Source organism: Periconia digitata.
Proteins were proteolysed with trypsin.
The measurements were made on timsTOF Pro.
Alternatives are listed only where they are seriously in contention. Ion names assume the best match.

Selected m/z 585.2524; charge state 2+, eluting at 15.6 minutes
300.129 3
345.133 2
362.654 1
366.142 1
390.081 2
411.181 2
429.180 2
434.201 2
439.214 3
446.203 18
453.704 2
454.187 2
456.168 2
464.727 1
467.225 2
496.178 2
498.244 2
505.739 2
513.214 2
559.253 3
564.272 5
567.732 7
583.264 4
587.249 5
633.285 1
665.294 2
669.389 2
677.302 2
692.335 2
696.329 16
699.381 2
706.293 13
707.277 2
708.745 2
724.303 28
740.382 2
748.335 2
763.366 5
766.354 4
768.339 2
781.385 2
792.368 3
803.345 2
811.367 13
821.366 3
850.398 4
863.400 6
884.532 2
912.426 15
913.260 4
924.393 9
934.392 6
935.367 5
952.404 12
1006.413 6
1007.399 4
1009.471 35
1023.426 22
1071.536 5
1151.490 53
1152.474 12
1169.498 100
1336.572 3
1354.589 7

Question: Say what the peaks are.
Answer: y(4) (446.203); y(5) +H (583.264); y(7) +DL (811.367); y(8) +T (912.426); y(9) +P (1009.471); b(5) (587.249); b(6) +H (724.303); b(6)++ (362.654); b(7) +P (821.366); b(7)++ (411.181); b(8) +M (952.404); b(9) +A (1023.426); y(4)-NH3 (429.180); b(6)-H2O (706.293); b(7)-H2O (803.345); b(8)-H2O (934.392); a(5) (559.253); p (1169.498); internal-TDLH (467.225); internal-PTDLH (564.272)

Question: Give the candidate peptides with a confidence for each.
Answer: C(cam)PTDLHPMAQ 99%

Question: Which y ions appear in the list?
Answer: y4, y5, y7, y8 and y9.